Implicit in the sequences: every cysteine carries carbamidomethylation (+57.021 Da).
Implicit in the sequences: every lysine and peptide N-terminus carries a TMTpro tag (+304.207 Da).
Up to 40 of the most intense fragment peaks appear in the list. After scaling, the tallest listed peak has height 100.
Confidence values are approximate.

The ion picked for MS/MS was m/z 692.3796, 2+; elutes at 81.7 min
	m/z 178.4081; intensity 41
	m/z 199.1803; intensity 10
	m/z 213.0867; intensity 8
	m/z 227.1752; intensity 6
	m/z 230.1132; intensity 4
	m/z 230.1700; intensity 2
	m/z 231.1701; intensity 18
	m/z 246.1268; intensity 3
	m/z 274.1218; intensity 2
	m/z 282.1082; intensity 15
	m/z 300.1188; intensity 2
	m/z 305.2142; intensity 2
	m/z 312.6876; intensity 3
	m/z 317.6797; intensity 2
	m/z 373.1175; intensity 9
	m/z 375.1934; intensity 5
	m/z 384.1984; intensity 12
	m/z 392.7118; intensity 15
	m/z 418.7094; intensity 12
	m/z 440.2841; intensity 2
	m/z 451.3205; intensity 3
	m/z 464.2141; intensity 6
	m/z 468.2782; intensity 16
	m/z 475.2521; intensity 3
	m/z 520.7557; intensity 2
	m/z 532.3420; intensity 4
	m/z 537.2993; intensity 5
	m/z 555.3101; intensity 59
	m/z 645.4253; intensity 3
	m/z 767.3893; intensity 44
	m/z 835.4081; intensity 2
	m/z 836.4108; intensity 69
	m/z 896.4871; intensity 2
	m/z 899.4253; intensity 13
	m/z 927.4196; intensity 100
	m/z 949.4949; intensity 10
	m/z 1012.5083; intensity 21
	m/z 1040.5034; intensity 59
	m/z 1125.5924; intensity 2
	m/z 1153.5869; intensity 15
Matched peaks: 231.17 (y2 +IV), 468.28 (b1 +Y), 555.31 (b2 +S), 767.39 (b4 +PD), 927.42 (b5 +C), 1040.50 (b6 +I), 1153.59 (b7 +I), 537.30 (b2-H2O), 440.28 (a1), 899.43 (a5), 1012.51 (a6), 1125.59 (a7), 199.18 (internal II-CO), 213.09 (internal PD), 227.18 (internal II), 246.13 (internal CI-CO), 274.12 (internal CI), 282.11 (internal SPD-H2O), 300.12 (internal SPD), 373.12 (internal PDC), 305.21 (intact tag)
Proposed peptides:
#1 YSPDCIIIV: high, 99%
Mods: only the fixed ones
Monoisotopic mass: 1382.7440 Da
Intensity explained: 67%
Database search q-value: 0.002
Protein's organism: Homo sapiens
Termini: one end was not made by the enzyme

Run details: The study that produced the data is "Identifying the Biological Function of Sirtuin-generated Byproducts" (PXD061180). The material is from Homo sapiens. Conditions of this sample: strain: HCT116; material: cell lysate; extract: soluble fraction after 48-58 °C heat gradient; multiplexed treatments: water control, O-acetyl-ADP-ribose, ADP-ribose, nicotinamide, NAD, AMP (1 mM each). Digestion enzyme: trypsin. Run on Orbitrap Fusion Lumos, fragmented with HCD.